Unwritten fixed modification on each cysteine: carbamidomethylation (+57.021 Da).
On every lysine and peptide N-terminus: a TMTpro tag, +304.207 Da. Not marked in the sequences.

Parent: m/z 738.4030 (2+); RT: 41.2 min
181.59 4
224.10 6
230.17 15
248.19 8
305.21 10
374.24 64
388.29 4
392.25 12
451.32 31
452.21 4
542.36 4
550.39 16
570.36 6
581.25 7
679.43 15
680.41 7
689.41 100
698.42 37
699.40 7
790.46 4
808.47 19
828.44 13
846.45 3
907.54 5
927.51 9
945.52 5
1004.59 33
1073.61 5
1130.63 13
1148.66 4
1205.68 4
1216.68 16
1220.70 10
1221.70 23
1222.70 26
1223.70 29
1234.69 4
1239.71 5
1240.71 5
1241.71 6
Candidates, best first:
  S[+79.9663]PVEEVK | almost certain
Share of listed intensity explained: 45%
Backbone bonds with an ion: 6 of 6
Source protein: Neurofilament medium polypeptide (Nefm, P08553)
Position in protein: 610-616
Protein's organism: Mus musculus
Precursor neutral mass: 1474.791 Da
Stretches of unproven order: none
Marked peaks: 305.21 intact tag, 451.32 y1, 550.39 y2, 570.36 b3-H3PO4, 679.43 y3, 689.41 p-H3PO4^2, 699.40 b4-H3PO4, 790.46 y4-H2O, 808.47 y4, 828.44 b5-H3PO4, 907.54 y5, 927.51 b6-H3PO4, 1004.59 y6

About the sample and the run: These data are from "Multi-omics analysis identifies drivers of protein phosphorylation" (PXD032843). Sample species: Mus musculus. The study asks which genetic factors drive protein phosphorylation across genetically diverse mice. Heart, kidney and liver from one male and one female mouse of each of 58 Collaborative Cross strains were profiled for proteins, phosphopeptides and transcripts. Phosphorylation QTL were mapped and mediation analysis identified kinases and other regulators. Each run is a TMT multiplex of many mice. Sample details: strain: Collaborative Cross strains (mixed in multiplex); material: heart; treatment: fasted 6 hours; extract: Fe-NTA phosphopeptide enrichment; multiplexed samples: male and female mice of 58 Collaborative Cross strains plus pooled reference. enzyme=trypsin. These are HCD spectra.